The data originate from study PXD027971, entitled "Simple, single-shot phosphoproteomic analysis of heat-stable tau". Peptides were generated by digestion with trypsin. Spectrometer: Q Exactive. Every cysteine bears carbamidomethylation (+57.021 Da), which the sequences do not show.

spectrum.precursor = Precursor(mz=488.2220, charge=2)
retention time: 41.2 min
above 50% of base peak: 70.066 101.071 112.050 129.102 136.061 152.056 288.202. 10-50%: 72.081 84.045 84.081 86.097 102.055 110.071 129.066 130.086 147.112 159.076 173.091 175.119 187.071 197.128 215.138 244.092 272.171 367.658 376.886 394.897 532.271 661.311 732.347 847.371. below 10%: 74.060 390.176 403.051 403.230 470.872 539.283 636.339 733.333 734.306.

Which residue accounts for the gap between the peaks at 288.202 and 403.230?
The distance between the peaks is 115.028, which fits the residue mass of aspartate (D), 115.027.

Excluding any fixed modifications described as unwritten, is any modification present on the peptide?
Yes, the peptide bears deamidation on Q5.

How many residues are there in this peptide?
Residues: 9.

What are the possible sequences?
- GADAQ[Deamidated]EDLR, probability 99%

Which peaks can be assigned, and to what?
84.045 = imm. E-H2O, 86.097 = imm. L/I, 101.071 = a(2), 102.055 = imm. E, 129.066 = b(2), 175.119 = y(1), 244.092 = b(3), 288.202 = y(2), 403.230 = y(3), 532.271 = y(4), 661.311 = y(5), 732.347 = y(6), 847.371 = y(7)

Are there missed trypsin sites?
Zero.

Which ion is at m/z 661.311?
At m/z 661.311: y(5), corresponding to the last 5 residues (QEDLR), charge 1+.